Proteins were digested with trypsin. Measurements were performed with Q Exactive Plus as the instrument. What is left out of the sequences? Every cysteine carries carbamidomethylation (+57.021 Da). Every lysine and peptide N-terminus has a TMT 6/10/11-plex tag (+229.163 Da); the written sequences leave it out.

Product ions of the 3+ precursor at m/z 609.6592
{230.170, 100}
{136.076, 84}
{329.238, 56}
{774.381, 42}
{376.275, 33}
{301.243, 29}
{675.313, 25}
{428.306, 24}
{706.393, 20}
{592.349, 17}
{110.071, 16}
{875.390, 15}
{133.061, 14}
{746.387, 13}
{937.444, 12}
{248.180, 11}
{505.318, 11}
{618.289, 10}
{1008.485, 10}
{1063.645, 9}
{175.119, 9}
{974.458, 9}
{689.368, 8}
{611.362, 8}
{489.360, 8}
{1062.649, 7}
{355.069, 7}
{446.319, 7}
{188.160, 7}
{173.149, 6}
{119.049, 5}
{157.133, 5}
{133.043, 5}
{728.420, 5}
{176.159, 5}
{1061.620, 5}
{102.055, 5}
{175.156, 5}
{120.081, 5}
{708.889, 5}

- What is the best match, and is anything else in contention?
  1) SEGDGVYALNSEK - secure, 99%

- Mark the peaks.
  * 102.055 = Imm-E
* 136.076 = Imm-Y
* 230.170 = intact tag
* 376.275 = y1
* 505.318 = y2
* 592.349 = y3
* 618.289 = b4
* 675.313 = b5
* 689.368 = y4-NH3
* 706.393 = y4
* 746.387 = a6
* 774.381 = b6
* 937.444 = b7
* 1008.485 = b8